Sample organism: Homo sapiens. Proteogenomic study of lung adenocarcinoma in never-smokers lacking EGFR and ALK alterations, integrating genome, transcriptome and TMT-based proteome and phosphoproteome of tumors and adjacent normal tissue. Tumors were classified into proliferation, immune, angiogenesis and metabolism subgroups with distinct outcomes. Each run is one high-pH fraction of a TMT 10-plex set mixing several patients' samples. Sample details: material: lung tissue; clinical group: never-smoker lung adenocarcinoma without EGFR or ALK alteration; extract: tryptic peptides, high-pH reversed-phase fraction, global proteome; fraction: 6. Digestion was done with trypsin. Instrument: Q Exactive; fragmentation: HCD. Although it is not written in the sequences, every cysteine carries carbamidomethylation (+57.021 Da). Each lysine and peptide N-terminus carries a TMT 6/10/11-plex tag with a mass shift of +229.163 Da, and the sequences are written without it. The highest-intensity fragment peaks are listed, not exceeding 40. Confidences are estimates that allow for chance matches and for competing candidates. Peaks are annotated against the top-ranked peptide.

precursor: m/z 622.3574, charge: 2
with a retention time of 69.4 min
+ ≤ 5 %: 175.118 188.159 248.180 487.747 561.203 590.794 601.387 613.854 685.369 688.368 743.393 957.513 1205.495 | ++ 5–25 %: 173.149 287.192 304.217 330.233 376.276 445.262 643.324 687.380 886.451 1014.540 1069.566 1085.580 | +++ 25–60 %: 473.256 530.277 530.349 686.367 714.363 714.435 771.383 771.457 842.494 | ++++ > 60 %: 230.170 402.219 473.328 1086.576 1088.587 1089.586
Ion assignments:
376.276 → y1
473.328 → y2
530.349 → y3
601.387 → y4
714.435 → y5
771.457 → y6
842.494 → y7
957.513 → y8
287.192 → b1
402.219 → b2
473.256 → b3
530.277 → b4
643.324 → b5
714.363 → b6
771.383 → b7
445.262 → a3
686.367 → a6
743.393 → a7
230.170 → whole tag
Shortlist:
1) GDAGP[+15.9949]AGPK, 90%
Mods: oxidation on P5
Molecular formula: C48[13C]8H92N12[15N]2O17
Calculated monoisotopic mass: 1242.6974 Da
Explained intensity: 69%
Bonds covered: 8 of 8
Source protein: Collagen alpha-1(I) chain (COL1A1, P02452)
Residues: 278-286
Species: Homo sapiens
Neutral mass: 1242.700 Da